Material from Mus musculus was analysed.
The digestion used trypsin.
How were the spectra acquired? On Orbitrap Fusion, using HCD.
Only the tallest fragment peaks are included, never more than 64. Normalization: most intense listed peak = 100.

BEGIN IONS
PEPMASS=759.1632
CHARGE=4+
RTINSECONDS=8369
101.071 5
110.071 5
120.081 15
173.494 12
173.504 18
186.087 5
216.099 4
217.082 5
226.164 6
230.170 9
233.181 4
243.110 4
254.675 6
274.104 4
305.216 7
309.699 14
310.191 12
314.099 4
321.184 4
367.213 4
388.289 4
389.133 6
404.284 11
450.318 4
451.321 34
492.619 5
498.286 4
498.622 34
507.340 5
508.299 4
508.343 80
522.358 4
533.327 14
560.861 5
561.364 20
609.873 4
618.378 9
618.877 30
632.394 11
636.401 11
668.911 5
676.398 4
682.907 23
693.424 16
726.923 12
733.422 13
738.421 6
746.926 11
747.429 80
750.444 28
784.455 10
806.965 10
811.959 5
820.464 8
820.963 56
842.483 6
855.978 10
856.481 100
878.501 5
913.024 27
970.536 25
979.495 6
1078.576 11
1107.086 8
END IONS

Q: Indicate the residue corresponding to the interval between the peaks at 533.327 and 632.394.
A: The residue matching the gap of 99.067 is valine (V), residue mass 99.068.

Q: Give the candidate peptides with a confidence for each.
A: [+304.2071]-VEVGK[+304.2071]DQEFAIDTN[+0.9840]GAGGQGK[+304.2071] (fairly high)

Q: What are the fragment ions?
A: {"immonium Q": 101.071, "immonium F": 120.081, "GQ internal": 186.087, "DT internal": 217.082, "y1++": 226.164, "GGQ internal": 243.110, "y2++": 254.675, "TN[+0.9840]G internal": 274.104, "tag ion": 305.216, "y3-NH3++": 310.191, "y5-NH3++": 367.213, "DTN[+0.9840]G internal": 389.133, "b1+": 404.284, "y1+": 451.321, "y2+": 508.343, "b2+": 533.327, "b5++": 561.364, "b6-H2O++": 609.873, "b6++": 618.877, "b3+": 632.394, "y3+": 636.401, "y4-NH3+": 676.398, "b7++": 682.907, "y4+": 693.424, "y5-NH3+": 733.422, "b8-H2O++": 738.421, "b8++": 747.429, "y5+": 750.444, "b9-H2O++": 811.959, "b9++": 820.963, "b10++": 856.481, "y7+": 878.501, "b11++": 913.024, "b12++": 970.536, "b14++": 1078.576, "b15++": 1107.086}

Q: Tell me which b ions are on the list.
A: b1, b2, b3, b5, b6, b7, b8, b9, b10, b11, b12, b14 and b15.